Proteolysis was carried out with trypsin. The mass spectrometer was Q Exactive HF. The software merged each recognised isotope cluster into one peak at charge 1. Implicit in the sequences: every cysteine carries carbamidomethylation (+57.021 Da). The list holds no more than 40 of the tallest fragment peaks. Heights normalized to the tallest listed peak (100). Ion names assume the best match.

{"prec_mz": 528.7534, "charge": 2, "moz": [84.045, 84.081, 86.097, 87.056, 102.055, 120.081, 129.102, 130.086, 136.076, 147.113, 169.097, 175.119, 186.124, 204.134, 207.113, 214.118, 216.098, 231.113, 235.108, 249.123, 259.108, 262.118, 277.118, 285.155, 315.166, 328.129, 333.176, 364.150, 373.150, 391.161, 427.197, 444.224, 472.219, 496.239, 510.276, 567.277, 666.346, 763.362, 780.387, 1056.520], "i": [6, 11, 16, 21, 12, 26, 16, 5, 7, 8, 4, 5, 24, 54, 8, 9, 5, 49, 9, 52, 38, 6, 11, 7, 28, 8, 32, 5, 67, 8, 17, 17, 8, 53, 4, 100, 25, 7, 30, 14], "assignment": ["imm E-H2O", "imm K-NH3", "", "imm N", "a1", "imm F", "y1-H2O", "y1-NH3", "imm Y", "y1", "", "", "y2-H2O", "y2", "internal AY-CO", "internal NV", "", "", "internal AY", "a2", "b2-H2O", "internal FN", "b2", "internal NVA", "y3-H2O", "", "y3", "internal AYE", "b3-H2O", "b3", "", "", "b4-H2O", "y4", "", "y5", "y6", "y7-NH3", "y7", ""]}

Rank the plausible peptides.
* EFNVAYEGK | confident

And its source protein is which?
Putative S-layer domain protein (NCAV_1577, A0A2K5ASX3), residues 185 to 193.